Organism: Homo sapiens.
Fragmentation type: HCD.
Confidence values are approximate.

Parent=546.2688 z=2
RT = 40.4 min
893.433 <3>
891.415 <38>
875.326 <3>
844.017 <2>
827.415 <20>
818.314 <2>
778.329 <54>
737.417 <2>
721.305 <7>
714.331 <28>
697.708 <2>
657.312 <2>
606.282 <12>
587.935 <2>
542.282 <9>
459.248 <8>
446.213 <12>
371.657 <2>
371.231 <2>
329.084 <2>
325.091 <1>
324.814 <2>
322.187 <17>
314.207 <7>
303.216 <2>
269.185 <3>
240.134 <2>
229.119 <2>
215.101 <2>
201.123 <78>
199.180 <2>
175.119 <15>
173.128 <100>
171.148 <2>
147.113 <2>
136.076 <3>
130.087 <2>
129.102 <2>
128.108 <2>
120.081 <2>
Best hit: SLLGDM(ox)HFR (0.99)
Molecular formula: C47H74N14O14S; Calculated monoisotopic mass: 1090.5230 Da; Share of listed intensity explained: 90%; Bonds covered: 7 of 8; Organism: Homo sapiens; Order not fixed by the main ion series: S1-L2
Fragment matches:
a2 173.13
b2 201.12
y6 778.33
y7 891.42
y6-CH4SO 714.33
y7-CH4SO 827.42
y2 322.19
y1 175.12
y4 606.28
y7^2 446.21
y4-CH4SO 542.28
y3 459.25
b3 314.21
y5 721.31
y5-CH4SO 657.31
immonium F 120.08
b4 371.23